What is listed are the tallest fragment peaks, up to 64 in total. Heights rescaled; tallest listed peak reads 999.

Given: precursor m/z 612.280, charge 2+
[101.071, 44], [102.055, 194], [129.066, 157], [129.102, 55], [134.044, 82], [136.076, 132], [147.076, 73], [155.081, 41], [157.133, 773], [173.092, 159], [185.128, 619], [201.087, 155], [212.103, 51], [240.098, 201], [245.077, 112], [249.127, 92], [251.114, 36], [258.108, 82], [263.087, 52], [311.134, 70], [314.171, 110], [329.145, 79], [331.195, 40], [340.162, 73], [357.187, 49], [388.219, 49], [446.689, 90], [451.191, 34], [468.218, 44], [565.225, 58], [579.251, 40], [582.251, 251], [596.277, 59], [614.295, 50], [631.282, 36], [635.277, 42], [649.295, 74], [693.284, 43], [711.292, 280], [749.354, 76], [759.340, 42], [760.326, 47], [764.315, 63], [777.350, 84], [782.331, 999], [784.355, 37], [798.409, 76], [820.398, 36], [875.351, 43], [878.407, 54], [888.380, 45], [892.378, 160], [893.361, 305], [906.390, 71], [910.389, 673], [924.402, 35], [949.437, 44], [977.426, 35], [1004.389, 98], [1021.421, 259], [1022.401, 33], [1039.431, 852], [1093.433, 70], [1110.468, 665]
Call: LAEQAERYED
Match probability: 99%
Lower-ranked matches: nothing close
PTMs: none | Monoisotopic mass: 1222.5466 Da | Intensity explained: 81% | Bond coverage: 9 of 9 | Protein match: 14-3-3 protein sigma (SFN, P31947) | Species: Homo sapiens | Residues whose order the peaks leave open: none
Peak annotations:
134.04  y1
263.09  y2
582.25  y4
711.29  y5
782.33  y6
910.39  y7
1039.43  y8
1110.47  y9
185.13  b2
314.17  b3
798.41  b7
245.08  y2-H2O
565.23  y4-NH3
693.28  y5-H2O
764.32  y6-H2O
892.38  y7-H2O
893.36  y7-NH3
446.69  y7-H2O(2+)
1021.42  y8-H2O
1022.40  y8-NH3
1093.43  y9-NH3
157.13  a2
173.09  int AE-CO
201.09  int AE
240.10  int EQ-H2O
258.11  int EQ
311.13  int AEQ-H2O
329.15  int AEQ
357.19  int AER
101.07  imm. Q
102.06  imm. E
136.08  imm. Y

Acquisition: The sample was sourced from Homo sapiens. For these spectra the fragmentation method was HCD.